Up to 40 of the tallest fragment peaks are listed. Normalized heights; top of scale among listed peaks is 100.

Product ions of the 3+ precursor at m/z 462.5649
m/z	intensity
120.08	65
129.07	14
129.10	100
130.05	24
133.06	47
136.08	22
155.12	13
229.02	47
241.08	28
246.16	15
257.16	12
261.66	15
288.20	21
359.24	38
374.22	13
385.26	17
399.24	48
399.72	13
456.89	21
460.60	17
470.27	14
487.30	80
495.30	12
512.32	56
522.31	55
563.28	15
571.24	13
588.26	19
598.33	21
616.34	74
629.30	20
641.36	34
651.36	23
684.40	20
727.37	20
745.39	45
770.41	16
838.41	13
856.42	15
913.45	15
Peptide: KDQTDFEHRIP (confident, 99%)
Modifications: none
Theoretical neutral mass: 1384.6735 Da
Precursor error: -0.5 ppm
Share of listed intensity explained: 25%
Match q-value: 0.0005
Source protein: ATP-dependent 6-phosphofructokinase, muscle type (PFKM, P08237)
Observed mass: 1384.673 Da
Residues whose order the peaks leave open: D2-T4, R9-P11
Annotation: [(385.26, "y(3) +RIP"), (522.31, "y(4) +H"), (261.66, "y(4)++"), (651.36, "y(5) +E"), (399.72, "y(6)++ +F"), (913.45, "y(7) +D"), (629.30, "y(10)++ +DQT"), (588.26, "b(5)"), (563.28, "y(9)-NH3++"), (571.24, "b(5)-NH3"), (456.89, "p-NH3+++"), (120.08, "immonium F")]

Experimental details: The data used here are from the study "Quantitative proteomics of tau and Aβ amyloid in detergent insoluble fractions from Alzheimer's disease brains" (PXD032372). Organism of origin: Homo sapiens. Experimental condition: material: frontal cortex; clinical group: Alzheimer's disease. Protein digestion was performed with Lys-N. Tandem mass spectra were obtained on Orbitrap Eclipse by means of HCD fragmentation.